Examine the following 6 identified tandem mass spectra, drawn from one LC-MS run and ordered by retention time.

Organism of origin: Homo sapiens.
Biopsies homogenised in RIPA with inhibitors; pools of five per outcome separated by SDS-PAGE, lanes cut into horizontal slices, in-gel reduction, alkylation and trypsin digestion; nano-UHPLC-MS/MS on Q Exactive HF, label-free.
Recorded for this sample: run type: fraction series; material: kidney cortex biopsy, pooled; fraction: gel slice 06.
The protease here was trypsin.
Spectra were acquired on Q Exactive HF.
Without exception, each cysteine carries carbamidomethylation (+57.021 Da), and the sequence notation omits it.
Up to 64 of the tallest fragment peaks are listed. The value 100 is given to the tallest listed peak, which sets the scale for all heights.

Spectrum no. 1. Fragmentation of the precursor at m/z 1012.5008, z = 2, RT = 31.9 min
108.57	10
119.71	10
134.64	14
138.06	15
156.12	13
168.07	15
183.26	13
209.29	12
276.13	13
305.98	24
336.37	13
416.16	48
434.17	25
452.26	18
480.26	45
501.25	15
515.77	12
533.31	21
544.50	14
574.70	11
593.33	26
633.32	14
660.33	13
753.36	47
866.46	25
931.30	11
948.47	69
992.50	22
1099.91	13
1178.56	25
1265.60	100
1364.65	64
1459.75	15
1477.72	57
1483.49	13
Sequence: MSQSIIVSGESGAGKTENTK (90%)
Mass error: -1.1 ppm | Backbone bonds with an ion: 6 of 19
Peak assignments: b4-H2O 416.16, b4 434.17, b6 660.33, y10 992.50, y12 1178.56, y13 1265.60, y14 1364.65, y15-H2O 1459.75, y15 1477.72

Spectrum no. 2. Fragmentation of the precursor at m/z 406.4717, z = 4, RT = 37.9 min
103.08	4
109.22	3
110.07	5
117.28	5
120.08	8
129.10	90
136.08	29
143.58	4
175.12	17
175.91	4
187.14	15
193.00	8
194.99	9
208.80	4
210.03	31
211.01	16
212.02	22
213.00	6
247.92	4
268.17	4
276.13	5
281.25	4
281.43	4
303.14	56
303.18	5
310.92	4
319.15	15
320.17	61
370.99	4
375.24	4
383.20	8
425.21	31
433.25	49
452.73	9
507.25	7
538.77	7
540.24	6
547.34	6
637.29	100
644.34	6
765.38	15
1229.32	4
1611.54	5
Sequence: YRLPNTLKPDSYR (99%)
Mass error: +0.0 ppm | Backbone bonds with an ion: 8 of 12
Peak assignments: immonium Y 136.08, y1 175.12, b2-NH3 303.14, y5²⁺ 319.15, b2 320.17, y6²⁺ 383.20, y3 425.21, b3 433.25, y9-NH3²⁺ 538.77, y4 540.24, y5 637.29, b5 644.34, y6 765.38

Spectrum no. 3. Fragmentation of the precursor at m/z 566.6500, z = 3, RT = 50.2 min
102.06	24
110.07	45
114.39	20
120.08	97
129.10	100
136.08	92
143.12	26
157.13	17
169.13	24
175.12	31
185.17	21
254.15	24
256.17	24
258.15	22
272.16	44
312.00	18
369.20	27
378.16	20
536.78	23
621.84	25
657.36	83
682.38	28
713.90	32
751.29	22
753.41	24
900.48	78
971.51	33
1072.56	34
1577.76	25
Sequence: TGIIAAVTAFAANKHGR (90%)
Mass error: -5.4 ppm | Backbone bonds with an ion: 10 of 16
Peak assignments: immonium H 110.07, immonium F 120.08, y1 175.12, b3-H2O 254.15, int(IAA) 256.17, b3 272.16, y3 369.20, y10²⁺ 536.78, y12²⁺ 621.84, y13²⁺ 657.36, y6 682.38, y14²⁺ 713.90, y7 753.41, y8 900.48, y9 971.51, y10 1072.56

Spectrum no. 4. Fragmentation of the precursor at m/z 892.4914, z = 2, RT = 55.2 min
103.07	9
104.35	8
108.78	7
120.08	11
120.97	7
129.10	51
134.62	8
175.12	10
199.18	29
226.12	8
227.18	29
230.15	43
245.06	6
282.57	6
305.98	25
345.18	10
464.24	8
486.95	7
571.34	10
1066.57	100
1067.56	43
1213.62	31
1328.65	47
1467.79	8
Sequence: IITKDFPQYFAVVSR (90%)
Mass error: +0.8 ppm | Backbone bonds with an ion: 5 of 14
Peak assignments: immonium F 120.08, y1 175.12, a2 199.18, int(PQ) 226.12, b2 227.18, int(TK) 230.15, int(TKD) 345.18, b5 571.34, y9 1066.57, y10 1213.62, y11 1328.65

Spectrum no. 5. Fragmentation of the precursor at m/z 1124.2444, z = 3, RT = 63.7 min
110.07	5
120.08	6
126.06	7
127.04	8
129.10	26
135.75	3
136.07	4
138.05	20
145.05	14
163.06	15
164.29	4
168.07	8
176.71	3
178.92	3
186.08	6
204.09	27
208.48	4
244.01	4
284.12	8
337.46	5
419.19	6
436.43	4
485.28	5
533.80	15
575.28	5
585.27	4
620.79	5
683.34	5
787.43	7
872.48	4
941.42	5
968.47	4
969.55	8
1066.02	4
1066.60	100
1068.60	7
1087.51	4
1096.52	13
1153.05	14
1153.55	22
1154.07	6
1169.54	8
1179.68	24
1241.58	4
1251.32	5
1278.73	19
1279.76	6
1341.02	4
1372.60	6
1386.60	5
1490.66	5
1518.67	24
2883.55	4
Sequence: NRPLSDEELDAMFPEGYKVLPPPAGYVPIR (90%)
Mass error: +1.4 ppm | Backbone bonds with an ion: 9 of 29
Peak assignments: immonium F 120.08, immonium Y 136.07, int(PEG) 284.12, y9²⁺ 485.28, y10²⁺ 533.80, int(PEGYK) 575.28, b10²⁺ 585.27, b11²⁺ 620.79, b6 683.34, b8 941.42, y9 969.55, y10 1066.60, b19-H2O²⁺ 1087.51, b19²⁺ 1096.52, b20²⁺ 1153.05, b20²⁺+i 1153.55, b10 1169.54, y11 1179.68, b22-NH3²⁺ 1241.58, y12 1278.73, b13 1518.67

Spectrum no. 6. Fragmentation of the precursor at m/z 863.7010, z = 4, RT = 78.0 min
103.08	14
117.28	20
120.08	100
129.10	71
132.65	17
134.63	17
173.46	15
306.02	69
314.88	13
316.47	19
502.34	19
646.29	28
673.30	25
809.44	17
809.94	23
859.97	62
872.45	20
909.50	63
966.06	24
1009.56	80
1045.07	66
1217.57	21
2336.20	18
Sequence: QAADM[+15.9949]ILLDDNFASIVTGVEEGRLIFDNLKK (90%)
Mass error: +1.3 ppm | Backbone bonds with an ion: 9 of 30
Peak assignments: immonium F 120.08, y1-H2O 129.10, y4 502.34, b6 646.29, y14²⁺ 809.44, y15²⁺ 859.97, b8 872.45, y16²⁺ 909.50, y17²⁺ 966.06, y18²⁺ 1009.56, y19²⁺ 1045.07